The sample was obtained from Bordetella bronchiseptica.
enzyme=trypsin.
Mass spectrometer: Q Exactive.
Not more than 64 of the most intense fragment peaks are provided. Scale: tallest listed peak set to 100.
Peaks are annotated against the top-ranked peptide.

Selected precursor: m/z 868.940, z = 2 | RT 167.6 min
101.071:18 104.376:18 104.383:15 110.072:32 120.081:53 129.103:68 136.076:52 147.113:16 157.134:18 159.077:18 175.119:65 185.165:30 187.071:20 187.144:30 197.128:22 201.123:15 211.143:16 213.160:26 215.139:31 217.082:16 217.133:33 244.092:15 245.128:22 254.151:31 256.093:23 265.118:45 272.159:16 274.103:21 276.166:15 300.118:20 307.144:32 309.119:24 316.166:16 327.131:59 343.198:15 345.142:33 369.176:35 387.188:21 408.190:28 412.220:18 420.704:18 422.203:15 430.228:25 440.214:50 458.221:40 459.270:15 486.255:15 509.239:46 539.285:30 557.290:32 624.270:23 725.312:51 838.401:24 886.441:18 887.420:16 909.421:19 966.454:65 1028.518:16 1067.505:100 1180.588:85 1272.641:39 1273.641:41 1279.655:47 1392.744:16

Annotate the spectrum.
y1 (147.113), y2 (307.144), y3 (408.190), y4 (509.239), y5 (624.270), y6 (725.312), y7 (838.401), y9 (966.454), y10 (1067.505), y11 (1180.588), y12 (1279.655), y13 (1392.744), b2 (187.071), b3 (244.092), b4 (345.142), b5 (458.221), b6 (557.290), y1-18 (129.103), b4-18 (327.131), b5-18 (440.214), b6-18 (539.285), a2 (159.077), a5 (430.228), int. LV-28 (185.165), int. TL-28 (187.144), int. TL-18 (197.128), int. LV (213.160), int. TL (215.139), int. TD (217.082), int. GTL-18 (254.151), int. DGT-18 (256.093), int. GTL (272.159), int. DGT (274.103), int. ITGA (343.198), int. DGTL (387.188)

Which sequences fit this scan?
{"ADGTLVITGAITDTTC(+57.02)K": 0.99}

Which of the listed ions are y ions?
y1, y2, y3, y4, y5, y6, y7, y9, y10, y11, y12 and y13.

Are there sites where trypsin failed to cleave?
No site was missed.